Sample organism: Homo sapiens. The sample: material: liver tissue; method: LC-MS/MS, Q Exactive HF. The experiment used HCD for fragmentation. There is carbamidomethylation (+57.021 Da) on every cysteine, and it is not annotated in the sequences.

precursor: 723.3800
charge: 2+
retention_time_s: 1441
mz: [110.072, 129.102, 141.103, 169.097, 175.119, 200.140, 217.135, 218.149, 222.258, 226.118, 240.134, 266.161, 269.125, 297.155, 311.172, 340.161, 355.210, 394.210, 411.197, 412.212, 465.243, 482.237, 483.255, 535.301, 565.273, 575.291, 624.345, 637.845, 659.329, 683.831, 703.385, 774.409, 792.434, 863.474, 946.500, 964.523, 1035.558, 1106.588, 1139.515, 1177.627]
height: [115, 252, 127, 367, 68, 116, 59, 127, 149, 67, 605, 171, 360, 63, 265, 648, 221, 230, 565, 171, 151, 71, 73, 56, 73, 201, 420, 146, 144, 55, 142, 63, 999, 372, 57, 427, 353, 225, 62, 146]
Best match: [Carbamyl]-GAPAAATAPAPTAHKA
Probability correct: 0.99
Modified residues: carbamylation on the N-terminus
Intensity explained: 81%
Neutral mass: 1444.745 Da
Residues whose order the peaks leave open: G1-A2, P9-A10, P11-A13, K15-A16
Peaks accounted for:
218.149 y(2)
355.210 y(3)
624.345 y(6)
792.434 y(8)
863.474 y(9)
964.523 y(10)
1035.558 y(11)
1106.588 y(12)
1177.627 y(13)
637.845 y(14)^2+
269.125 b(3)
340.161 b(4)
411.197 b(5)
482.237 b(6)
200.140 y(2)-18
946.500 y(10)-18
565.273 b(7)-18
141.103 internal AP-28
169.097 internal AP
240.134 internal APA
266.161 internal HK
311.172 internal APAA
483.255 internal PAAATA
535.301 internal PTAHK
575.291 internal PAPTAH
110.072 immonium H